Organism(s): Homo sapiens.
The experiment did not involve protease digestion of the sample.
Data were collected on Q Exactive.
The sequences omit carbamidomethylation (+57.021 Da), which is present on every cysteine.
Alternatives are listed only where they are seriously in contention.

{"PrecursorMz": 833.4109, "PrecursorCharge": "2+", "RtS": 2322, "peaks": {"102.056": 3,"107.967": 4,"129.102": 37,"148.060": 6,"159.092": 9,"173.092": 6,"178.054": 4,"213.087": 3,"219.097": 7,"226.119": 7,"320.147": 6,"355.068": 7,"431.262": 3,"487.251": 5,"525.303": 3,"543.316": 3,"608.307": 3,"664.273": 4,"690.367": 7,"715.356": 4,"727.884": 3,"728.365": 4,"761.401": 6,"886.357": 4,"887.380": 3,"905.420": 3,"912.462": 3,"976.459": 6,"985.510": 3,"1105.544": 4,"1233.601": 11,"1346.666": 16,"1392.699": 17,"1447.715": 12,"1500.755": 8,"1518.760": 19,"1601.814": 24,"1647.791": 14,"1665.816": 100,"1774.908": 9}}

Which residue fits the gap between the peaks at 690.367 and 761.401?
They sit 71.034 apart, and that matches alanine (A) (residue mass 71.037).

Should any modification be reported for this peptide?
Yes, it is modified: oxidation on M4.

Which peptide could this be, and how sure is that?
1. WSKM[Oxidation]DQLAKELTAE, probability 98%

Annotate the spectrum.
102.056 imm. E
148.060 y1+
159.092 imm. W
219.097 y2+
320.147 y3+
664.273 b5+
690.367 y6+
715.356 b12-H2O++
761.401 y7+
905.420 b7+
912.462 b8-CH4SO+
976.459 b8+
985.510 y9-NH3+
1233.601 b10+
1346.666 b11+
1392.699 y12+
1447.715 b12+
1500.755 b13-H2O+
1518.760 b13+
1665.816 p+